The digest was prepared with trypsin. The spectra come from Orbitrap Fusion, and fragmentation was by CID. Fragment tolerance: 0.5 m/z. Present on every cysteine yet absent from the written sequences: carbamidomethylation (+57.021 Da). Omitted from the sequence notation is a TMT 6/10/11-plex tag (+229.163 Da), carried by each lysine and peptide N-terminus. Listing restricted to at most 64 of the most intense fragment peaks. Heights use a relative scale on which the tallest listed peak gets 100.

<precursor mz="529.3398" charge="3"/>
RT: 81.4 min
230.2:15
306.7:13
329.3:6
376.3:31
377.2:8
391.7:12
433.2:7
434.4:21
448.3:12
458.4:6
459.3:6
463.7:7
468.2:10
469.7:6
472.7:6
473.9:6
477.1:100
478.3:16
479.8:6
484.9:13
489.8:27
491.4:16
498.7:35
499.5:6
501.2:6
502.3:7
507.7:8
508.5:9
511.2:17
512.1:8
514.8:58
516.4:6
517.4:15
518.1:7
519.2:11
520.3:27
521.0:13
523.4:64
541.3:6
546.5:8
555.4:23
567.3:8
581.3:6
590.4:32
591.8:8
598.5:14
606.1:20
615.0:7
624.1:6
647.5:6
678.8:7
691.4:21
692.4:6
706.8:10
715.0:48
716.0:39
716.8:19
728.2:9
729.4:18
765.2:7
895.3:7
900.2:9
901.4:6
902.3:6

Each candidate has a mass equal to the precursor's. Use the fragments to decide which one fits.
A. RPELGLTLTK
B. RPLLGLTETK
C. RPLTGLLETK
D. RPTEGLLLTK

RPELGLTLTK, option A. Ion matches (b and y): 11 for A, 4 for B, 5 for C and 6 for D.

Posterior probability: 99%
Ion assignments:
306.7: b3++
376.3: y1
377.2: y1 13C
391.7: b5++
448.3: b6++
477.1: y2
478.3: y2 13C
489.8: b7-H2O++
498.7: b7++
523.4: precursor-H2O+++
546.5: b8-H2O++
555.4: b8++
590.4: y3
606.1: b9++
691.4: y4
692.4: y4 13C